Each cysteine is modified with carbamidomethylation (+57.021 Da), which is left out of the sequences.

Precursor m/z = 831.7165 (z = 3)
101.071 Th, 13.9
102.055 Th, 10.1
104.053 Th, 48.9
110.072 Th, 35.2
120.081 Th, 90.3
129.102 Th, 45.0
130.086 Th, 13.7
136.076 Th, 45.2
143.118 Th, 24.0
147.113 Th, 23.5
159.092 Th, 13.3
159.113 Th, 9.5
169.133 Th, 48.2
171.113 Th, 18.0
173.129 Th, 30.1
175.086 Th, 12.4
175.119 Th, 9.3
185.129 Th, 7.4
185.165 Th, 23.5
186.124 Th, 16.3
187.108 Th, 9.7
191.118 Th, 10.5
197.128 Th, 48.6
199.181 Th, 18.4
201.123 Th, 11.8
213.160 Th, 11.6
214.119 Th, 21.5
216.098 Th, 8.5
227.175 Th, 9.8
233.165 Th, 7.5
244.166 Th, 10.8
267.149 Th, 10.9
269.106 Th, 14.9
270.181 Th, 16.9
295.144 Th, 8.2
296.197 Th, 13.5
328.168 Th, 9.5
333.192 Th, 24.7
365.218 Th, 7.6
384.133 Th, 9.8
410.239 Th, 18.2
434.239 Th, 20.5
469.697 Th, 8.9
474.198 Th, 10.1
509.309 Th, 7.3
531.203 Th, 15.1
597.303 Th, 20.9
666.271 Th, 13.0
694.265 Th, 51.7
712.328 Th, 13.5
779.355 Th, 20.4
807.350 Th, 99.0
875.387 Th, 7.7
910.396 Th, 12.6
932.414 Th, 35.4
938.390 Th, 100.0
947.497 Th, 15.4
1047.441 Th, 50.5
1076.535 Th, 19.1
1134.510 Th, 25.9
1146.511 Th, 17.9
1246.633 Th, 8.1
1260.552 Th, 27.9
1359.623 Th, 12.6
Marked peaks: 104.053 -> imm M, 110.072 -> imm H, 120.081 -> imm F, 129.102 -> y(1)-H2O, 130.086 -> y(1)-NH3, 136.076 -> imm Y, 147.113 -> y(1), 159.092 -> imm W, 169.133 -> int. PV-CO, 186.124 -> int. VN-CO, 197.128 -> int. PV, 214.119 -> int. VN, 269.106 -> b(2), 296.197 -> int. PVV, 328.168 -> int. MPV, 333.192 -> y(2), 384.133 -> b(3), 410.239 -> int. PVVN, 434.239 -> y(3), 469.697 -> b(7)²⁺, 509.309 -> int. PVVNV, 531.203 -> b(4), 597.303 -> y(4), 666.271 -> a(5), 694.265 -> b(5), 712.328 -> y(5), 779.355 -> a(6), 807.350 -> b(6), 875.387 -> y(6), 910.396 -> a(7), 932.414 -> y(7), 938.390 -> b(7), 1047.441 -> y(8), 1134.510 -> b(9), 1146.511 -> y(9), 1260.552 -> y(10), 1359.623 -> y(11)
Rank 1: HMDFYIMPVVNVDGYDYTWK
Certainty: very strong
Other possibilities: nothing close
Modified residues: none | Calculated monoisotopic mass: 2492.1181 Da | Share of listed intensity explained: 76%

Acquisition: The protease here was trypsin. The measurements were made on Q Exactive HF-X.